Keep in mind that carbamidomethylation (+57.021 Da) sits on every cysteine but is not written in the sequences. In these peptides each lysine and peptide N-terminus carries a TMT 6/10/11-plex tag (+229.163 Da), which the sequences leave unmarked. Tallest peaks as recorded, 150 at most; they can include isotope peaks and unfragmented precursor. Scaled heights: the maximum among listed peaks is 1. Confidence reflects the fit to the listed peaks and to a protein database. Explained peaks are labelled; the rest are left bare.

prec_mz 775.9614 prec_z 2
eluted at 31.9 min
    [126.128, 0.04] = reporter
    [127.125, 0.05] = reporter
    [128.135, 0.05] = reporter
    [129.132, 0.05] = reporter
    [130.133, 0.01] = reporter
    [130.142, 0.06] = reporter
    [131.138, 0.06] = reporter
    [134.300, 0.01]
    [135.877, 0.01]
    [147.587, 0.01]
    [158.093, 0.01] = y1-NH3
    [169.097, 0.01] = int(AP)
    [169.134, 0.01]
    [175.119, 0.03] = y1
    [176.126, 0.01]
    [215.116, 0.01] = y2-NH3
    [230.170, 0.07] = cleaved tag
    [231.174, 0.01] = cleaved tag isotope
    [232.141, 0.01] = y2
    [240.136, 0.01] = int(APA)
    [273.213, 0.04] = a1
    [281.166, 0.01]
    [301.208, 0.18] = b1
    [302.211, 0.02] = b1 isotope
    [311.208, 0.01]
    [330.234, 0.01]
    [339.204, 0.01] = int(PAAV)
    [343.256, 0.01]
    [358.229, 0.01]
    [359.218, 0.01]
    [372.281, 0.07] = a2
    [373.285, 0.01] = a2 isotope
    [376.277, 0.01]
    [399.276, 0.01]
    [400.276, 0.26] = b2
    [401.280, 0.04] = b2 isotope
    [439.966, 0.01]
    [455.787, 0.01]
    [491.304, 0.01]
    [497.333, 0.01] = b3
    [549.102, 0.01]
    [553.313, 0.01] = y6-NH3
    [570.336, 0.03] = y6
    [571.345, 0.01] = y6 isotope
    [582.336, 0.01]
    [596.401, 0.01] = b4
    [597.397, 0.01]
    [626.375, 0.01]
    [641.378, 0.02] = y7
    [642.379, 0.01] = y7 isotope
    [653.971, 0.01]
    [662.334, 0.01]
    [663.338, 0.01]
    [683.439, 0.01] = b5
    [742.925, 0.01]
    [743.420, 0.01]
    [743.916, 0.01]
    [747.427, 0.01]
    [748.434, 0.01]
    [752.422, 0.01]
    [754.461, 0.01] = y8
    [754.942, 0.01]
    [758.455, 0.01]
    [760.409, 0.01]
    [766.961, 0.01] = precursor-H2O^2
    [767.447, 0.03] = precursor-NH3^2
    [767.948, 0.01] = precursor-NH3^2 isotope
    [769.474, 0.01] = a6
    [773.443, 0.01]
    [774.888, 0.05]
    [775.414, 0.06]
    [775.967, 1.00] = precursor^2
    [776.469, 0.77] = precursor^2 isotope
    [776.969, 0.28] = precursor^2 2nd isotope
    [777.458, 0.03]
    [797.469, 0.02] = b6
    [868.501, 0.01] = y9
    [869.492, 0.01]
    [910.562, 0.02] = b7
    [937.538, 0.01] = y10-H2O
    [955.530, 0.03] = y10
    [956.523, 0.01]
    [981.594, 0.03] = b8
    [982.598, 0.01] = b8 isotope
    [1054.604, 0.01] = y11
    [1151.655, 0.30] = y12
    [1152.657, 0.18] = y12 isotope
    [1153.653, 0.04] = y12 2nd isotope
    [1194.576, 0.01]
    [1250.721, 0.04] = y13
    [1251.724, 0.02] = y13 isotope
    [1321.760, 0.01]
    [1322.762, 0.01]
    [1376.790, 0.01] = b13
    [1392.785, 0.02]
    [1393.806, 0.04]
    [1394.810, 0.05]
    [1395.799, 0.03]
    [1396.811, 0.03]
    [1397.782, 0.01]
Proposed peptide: AVPVSNIAPAAVGR (99%)
PTMs: only the fixed ones; Calculated monoisotopic mass: 1549.9143 Da; Cleavages seen: 10 of 13; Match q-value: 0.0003; Organism: Mus musculus; Observed mass: 1549.908 Da; Order taken from the database: P9-V12

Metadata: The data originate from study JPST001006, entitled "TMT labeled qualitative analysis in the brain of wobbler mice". The biological source of the sample is Mus musculus. Protease for the digest: trypsin. Note that the instrument was Q Exactive.